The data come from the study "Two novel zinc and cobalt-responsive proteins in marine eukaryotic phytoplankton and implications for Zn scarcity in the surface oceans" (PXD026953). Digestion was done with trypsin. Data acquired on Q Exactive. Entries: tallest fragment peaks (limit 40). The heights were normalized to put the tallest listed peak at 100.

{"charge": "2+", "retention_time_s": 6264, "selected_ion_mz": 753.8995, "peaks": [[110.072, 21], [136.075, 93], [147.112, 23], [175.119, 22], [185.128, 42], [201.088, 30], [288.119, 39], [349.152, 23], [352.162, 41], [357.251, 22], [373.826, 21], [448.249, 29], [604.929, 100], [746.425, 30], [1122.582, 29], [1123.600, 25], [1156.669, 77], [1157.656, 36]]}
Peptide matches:
- IAEAYNVNAISSVR | 0.90
Mods: none; Monoisotopic mass: 1505.7838 Da; Matched intensity: 38%; Bonds covered: 5 of 13; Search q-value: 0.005; From protein: DNA-binding protein (THAPSDRAFT_34044, B8C3X0); Location: 170-183; Measured neutral mass: 1505.784 Da; Residues whose order the peaks leave open: I1-A2, E3-A4, Y5-V7, N8-I10, S11-V13
Labelled peaks:
| m/z | ion |
|---|---|
| 136.075 | Y immonium |
| 175.119 | y1 |
| 185.128 | b2 |
| 349.152 | internal AYN |
| 448.249 | y4 |
| 746.425 | y7 |
| 1122.582 | y10 |